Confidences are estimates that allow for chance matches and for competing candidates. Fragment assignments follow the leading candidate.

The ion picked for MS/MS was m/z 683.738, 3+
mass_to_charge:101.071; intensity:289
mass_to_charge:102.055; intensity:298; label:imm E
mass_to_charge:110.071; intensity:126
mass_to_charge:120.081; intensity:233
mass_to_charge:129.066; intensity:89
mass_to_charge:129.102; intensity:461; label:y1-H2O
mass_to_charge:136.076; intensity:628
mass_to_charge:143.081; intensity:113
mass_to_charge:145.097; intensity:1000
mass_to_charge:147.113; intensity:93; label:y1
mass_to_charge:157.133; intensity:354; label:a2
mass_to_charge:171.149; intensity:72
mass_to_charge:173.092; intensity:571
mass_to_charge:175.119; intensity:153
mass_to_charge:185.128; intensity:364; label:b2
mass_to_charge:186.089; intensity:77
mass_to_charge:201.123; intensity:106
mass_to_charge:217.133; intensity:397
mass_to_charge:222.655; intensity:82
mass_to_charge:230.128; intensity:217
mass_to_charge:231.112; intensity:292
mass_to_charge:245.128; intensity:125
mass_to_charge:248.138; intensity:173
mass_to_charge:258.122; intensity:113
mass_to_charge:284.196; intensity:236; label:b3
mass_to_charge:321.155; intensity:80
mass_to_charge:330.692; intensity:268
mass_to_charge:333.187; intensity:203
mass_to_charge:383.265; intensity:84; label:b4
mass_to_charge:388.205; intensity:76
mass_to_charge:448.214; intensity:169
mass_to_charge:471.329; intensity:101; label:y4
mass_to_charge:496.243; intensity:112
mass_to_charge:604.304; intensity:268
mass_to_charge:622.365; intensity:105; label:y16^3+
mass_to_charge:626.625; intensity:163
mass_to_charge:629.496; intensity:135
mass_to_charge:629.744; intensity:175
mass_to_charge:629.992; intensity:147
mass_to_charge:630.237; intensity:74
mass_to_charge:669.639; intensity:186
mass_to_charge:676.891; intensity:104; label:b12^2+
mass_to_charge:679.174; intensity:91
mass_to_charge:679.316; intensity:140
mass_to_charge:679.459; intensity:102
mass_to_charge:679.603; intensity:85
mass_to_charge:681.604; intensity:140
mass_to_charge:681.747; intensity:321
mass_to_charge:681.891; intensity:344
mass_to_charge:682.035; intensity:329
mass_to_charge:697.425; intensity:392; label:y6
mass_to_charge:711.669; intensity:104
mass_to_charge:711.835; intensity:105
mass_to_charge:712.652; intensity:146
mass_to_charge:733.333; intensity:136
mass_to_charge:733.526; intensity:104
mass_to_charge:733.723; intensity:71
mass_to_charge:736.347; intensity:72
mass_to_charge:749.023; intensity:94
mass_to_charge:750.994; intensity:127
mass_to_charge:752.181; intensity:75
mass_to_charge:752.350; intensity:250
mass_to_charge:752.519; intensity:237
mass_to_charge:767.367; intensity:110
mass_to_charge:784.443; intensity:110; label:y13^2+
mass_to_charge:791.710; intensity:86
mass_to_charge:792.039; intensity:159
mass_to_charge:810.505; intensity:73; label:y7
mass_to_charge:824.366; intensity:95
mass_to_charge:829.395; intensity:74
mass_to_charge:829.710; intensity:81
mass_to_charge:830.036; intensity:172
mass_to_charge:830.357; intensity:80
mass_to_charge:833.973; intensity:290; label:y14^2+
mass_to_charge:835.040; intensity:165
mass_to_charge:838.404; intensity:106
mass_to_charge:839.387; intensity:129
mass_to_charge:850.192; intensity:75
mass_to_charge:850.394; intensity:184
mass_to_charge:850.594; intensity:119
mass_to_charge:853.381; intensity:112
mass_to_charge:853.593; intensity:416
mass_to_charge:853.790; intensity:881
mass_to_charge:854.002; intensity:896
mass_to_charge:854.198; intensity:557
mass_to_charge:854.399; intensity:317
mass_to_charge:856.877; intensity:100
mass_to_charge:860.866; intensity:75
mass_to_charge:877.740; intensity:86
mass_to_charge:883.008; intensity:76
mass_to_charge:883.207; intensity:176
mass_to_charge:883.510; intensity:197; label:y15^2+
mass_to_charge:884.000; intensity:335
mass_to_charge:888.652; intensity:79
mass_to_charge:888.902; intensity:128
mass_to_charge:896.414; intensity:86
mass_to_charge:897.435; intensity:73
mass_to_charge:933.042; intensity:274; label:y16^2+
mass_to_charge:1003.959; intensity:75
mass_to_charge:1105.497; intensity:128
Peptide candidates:
* ALVVVEKENEKIPEPVKK	probable, 90%
Modifications: none | Chemical formula: C93H161N23O28 | Calculated monoisotopic mass: 2048.1881 Da | Intensity explained: 18% | Backbone bonds with an ion: 8 of 17 | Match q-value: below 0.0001 | Observed mass: 2048.192 Da | Stretches of unproven order: A1-L2, E6-K11, P13-E14, P15-K17
Likely interfering peptide: TAAGGYSDDINKQHDTTNAYGVDTGR/4 at m/z 682.56, with b2 173.092, y1 175.119, y3 333.187, y4 448.214, y6 604.304, y7 767.367, y8 838.404

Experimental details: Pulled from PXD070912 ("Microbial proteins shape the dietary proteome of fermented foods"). Recorded for this sample: material: tempeh; extract: SDS lysate, S-Trap tryptic peptides. Proteins were subjected to digestion with trypsin. The measurements used Orbitrap Exploris 480 as the mass spectrometer and HCD for fragmentation.